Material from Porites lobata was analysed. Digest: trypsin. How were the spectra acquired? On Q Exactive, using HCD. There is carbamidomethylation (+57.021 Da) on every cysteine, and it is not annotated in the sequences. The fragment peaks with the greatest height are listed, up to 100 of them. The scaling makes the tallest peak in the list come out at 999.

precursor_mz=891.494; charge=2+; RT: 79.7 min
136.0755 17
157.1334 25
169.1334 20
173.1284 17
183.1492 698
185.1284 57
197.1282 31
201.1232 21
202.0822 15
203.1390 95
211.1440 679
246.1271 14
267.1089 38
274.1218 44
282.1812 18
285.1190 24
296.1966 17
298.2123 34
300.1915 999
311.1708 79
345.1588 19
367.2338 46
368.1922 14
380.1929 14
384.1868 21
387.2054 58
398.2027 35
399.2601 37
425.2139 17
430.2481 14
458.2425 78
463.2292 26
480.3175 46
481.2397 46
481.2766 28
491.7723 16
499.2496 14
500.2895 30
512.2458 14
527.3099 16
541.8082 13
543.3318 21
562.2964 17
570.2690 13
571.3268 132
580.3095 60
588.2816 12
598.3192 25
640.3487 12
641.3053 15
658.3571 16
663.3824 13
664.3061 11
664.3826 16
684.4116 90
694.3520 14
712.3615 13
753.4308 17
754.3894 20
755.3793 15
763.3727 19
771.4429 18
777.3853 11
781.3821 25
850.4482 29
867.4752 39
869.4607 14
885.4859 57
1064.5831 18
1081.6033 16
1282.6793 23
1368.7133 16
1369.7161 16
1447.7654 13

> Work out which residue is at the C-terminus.
Alanine [A].

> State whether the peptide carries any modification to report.
No, nothing to report.

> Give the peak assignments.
{"a2": 157.1334, "b2": 185.1284, "y2": 203.1390, "y3-H2O": 282.1812, "b3": 298.2123, "y3": 300.1915, "internal NPV": 311.1708, "internal IIC": 387.2054, "internal SNPV": 398.2027, "y4": 399.2601, "internal NPVN": 425.2139, "a4": 430.2481, "b4": 458.2425, "internal PVNST": 499.2496, "internal IICI": 500.2895, "a5": 543.3318, "b5": 571.3268, "internal PVNSTV": 598.3192, "b6": 684.4116, "b7-H2O": 753.4308, "b7": 771.4429, "b8-H2O": 867.4752, "b8": 885.4859, "b10-NH3": 1064.5831, "b10": 1081.6033, "b12": 1282.6793}

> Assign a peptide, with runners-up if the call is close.
AIICIISNPVNSTVPIA
ID confidence: 99%
Runners-up: nothing close

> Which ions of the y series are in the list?
y2, y3 and y4.